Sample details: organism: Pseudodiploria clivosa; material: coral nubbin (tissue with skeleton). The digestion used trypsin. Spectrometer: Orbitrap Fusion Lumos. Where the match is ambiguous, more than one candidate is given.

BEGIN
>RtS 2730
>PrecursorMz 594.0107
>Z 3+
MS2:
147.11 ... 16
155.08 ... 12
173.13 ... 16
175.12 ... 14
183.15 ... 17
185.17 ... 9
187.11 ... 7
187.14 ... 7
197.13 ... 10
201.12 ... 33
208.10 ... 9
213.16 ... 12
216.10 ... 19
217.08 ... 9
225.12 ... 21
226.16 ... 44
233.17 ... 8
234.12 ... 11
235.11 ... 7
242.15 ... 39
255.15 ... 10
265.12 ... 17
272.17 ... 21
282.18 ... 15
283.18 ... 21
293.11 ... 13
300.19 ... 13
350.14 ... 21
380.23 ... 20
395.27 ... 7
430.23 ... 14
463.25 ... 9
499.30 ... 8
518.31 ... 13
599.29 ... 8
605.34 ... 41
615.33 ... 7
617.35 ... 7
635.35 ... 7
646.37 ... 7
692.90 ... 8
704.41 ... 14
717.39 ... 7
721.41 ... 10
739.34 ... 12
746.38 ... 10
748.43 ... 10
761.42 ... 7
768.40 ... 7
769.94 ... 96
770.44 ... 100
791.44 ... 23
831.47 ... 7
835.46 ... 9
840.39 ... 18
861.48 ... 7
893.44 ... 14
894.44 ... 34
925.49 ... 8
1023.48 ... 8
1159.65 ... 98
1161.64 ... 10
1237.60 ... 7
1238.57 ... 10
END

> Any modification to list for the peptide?
No reportable modification.

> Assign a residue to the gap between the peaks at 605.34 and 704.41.
Gap of 99.07 observed, consistent with residue mass 99.07 for valine (V).

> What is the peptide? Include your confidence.
1. LQPGPKPGTISVSFVPR | 0.99

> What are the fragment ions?
175.12 = y1+; 225.12 = b2-NH3+; 242.15 = b2+; 255.15 = y2-NH3+; 272.17 = y2+; 282.18 = internal-ISV-H2O; 283.18 = internal-GPK; 300.19 = internal-ISV; 380.23 = internal-PGPK; 518.31 = y4+; 605.34 = y5+; 692.90 = y13++; 704.41 = y6+; 721.41 = y14++; 761.42 = y15-NH3++; 769.94 = y15++; 770.44 = y15++ isotope; 791.44 = y7+; 1159.65 = y11+

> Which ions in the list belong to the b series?
b2.

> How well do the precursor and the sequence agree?
Calculated m/z 594.0087 implies an error of +3.3 ppm.

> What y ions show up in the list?
y1, y2, y4, y5, y6, y7, y11, y13, y14 and y15.